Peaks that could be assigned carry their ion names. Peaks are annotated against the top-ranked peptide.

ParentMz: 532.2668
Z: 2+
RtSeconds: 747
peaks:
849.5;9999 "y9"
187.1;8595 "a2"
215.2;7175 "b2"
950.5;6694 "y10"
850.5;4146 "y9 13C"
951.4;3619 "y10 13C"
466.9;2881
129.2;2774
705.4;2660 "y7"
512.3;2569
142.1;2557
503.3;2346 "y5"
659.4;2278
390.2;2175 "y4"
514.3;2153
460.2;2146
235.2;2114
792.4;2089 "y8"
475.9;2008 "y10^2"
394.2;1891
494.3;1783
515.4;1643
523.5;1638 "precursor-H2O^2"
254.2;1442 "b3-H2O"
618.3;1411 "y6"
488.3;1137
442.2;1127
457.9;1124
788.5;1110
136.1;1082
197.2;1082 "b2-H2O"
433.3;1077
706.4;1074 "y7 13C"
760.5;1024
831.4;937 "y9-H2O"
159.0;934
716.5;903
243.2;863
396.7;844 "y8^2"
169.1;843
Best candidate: ITGSSDLKAGD, 0.99
Chemical formula: C43H74N12O19 | Error: -0.3 ppm | Share of listed intensity explained: 62% | Bond coverage: 7 of 10 | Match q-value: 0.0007 | From protein: SLH domain-containing protein (Ccel_0288, B8I595) | Location: 341-351 | Neutral mass: 1062.519 Da

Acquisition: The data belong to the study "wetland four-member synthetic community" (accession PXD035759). Recorded for this sample: organism: Ruminiclostridium cellulolyticum + Desulfovibrio vulgaris + Methanospirillum hungatei + Methanosaeta concilii; strain: H10 + Hildenborough + JF-1 + GP6; material: cells (quad-culture cell pellet); medium: modified VM medium with 10 g/L cellulose. The digest was prepared with trypsin. Recorded with HCD fragmentation (instrument: LTQ Orbitrap Elite). Low-resolution MS/MS; allow 0.5 m/z on fragment masses.